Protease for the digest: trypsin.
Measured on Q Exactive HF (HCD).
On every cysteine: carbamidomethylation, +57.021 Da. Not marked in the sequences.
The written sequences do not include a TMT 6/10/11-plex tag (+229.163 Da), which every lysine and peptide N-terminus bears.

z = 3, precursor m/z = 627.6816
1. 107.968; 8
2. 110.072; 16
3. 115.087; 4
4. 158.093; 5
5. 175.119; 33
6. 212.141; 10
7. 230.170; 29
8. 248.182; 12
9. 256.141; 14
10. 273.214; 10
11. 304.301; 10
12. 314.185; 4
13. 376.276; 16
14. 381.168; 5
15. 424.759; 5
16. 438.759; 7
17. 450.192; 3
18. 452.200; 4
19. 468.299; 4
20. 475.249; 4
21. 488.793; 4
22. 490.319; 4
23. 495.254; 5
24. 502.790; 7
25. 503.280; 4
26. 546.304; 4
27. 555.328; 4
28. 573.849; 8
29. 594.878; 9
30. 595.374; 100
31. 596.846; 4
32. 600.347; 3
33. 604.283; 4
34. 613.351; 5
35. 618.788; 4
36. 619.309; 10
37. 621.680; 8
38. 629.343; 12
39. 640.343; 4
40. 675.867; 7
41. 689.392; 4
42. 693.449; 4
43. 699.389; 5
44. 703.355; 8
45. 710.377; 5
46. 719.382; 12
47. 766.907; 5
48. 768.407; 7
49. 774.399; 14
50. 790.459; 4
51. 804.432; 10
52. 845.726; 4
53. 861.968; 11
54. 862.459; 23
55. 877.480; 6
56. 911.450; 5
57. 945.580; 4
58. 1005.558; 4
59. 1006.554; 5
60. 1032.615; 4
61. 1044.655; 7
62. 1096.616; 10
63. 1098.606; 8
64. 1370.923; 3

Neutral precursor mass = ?
The calculation (m/z − 1.00728) × 3 returns 1880.023 Da.

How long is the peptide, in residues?
The peptide is 13 residues long.

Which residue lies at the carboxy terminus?
Arginine (R).

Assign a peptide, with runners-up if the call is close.
KCEQSTSASLGVR, probability 99%

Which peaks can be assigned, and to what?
[(158.09, "y1-NH3"), (175.12, "y1"), (230.17, "cleaved tag"), (314.19, "y3-NH3"), (438.76, "b3++"), (502.79, "b4++"), (503.28, "y10++"), (546.30, "b5++"), (621.68, "parent-H2O+++"), (640.34, "b7++"), (675.87, "b8++"), (689.39, "y7"), (710.38, "b9-H2O++"), (719.38, "b9++"), (766.91, "b10-H2O++"), (790.46, "y8"), (804.43, "b11++"), (877.48, "y9"), (1005.56, "y10")]

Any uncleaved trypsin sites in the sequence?
1, on the C-terminal side of K1.